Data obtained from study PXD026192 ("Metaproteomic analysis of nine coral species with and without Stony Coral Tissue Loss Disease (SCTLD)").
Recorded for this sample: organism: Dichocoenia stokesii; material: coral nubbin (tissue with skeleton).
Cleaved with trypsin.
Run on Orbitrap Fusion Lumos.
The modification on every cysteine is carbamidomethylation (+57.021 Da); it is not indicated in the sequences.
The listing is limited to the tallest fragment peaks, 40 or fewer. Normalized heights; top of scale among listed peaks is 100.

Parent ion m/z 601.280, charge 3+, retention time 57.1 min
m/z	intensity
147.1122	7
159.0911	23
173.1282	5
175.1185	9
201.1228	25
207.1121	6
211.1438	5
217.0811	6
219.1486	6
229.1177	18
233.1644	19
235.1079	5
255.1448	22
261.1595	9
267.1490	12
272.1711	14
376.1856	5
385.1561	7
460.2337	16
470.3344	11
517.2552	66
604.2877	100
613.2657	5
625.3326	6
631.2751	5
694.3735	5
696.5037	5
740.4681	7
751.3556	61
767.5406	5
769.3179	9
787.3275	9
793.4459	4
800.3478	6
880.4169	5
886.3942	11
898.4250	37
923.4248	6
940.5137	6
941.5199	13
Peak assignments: no assignments
Assignment: no confident match